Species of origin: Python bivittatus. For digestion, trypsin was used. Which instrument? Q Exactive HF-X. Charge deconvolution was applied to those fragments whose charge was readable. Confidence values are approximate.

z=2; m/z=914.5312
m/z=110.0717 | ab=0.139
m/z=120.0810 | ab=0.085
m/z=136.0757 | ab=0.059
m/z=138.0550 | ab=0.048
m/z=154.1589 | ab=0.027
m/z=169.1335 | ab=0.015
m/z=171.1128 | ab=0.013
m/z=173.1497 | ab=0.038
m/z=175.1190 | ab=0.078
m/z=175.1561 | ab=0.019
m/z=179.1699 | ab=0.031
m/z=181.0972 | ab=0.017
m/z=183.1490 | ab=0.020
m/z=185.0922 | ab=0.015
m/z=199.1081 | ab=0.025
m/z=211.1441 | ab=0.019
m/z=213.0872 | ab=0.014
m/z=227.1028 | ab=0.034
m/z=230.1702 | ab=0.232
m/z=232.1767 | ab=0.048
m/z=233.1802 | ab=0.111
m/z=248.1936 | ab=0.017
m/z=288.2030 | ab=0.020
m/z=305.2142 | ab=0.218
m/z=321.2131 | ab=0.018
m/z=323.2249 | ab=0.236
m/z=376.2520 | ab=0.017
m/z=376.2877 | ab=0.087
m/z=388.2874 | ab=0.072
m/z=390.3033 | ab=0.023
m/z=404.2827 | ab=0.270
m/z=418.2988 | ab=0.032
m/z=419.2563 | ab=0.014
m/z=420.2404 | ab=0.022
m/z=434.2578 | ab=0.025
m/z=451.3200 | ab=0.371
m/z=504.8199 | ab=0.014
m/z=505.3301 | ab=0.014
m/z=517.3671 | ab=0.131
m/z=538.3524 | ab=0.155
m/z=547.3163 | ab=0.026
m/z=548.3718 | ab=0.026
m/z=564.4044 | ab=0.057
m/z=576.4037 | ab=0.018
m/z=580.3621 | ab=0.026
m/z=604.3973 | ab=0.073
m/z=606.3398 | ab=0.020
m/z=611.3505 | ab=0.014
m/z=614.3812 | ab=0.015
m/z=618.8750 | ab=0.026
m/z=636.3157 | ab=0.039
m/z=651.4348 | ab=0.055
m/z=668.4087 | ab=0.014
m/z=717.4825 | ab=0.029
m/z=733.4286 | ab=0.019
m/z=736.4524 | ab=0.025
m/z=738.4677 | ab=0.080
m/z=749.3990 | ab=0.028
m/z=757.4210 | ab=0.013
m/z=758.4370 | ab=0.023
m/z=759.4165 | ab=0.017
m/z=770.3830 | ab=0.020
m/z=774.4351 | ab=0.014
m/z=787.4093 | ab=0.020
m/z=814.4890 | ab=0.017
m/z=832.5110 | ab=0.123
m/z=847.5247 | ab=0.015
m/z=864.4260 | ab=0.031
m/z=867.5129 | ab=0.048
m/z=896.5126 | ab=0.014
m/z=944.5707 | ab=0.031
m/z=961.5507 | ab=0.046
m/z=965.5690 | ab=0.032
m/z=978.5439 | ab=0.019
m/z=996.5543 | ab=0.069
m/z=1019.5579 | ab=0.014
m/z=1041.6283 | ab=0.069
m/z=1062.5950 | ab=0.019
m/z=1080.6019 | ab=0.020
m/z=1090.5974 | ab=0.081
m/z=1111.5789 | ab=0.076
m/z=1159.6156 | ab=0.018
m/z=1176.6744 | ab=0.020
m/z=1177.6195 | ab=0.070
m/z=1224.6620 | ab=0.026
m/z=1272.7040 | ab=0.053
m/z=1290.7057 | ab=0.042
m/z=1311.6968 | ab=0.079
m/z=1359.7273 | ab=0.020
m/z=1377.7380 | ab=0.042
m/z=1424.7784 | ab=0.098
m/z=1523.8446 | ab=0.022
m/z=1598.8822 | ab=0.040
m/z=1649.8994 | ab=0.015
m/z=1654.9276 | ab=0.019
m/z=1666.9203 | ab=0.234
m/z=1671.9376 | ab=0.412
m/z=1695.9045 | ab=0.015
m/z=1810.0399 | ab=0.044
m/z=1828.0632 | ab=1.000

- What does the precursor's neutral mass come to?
  First m/z − 1.00728, then × 2: 1827.048 Da.

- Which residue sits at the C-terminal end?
  K = lysine.

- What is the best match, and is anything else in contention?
  [TMTpro]-VLSLDEESLSK[TMTpro]
Confidence: 0.99
Alternatives: nothing close

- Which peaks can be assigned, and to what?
    451.3200 y1
  538.3524 y2
  651.4348 y3
  738.4677 y4
  867.5129 y5
  434.2578 y5^2
  996.5543 y6
  1111.5789 y7
  1224.6620 y8
  1311.6968 y9
  1424.7784 y10
  404.2827 b1
  517.3671 b2
  604.3973 b3
  717.4825 b4
  832.5110 b5
  961.5507 b6
  1090.5974 b7
  1177.6195 b8
  1290.7057 b9
  1377.7380 b10
  978.5439 y6-18
  1159.6156 b8-18
  1272.7040 b9-18
  1359.7273 b10-18
  376.2877 a1
  576.4037 a3
  1062.5950 a7
  1828.0632 precursor
  305.2142 intact tag

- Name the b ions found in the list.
  b1, b2, b3, b4, b5, b6, b7, b8, b9 and b10.

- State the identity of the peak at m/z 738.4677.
  For m/z 738.4677, the assignment is y4: the last 4 residues (SLSK), charge 1+.

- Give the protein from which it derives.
  Trafficking kinesin-binding protein 2 isoform X1 (TRAK2, A0A9F5MTA0), residues 367 to 377.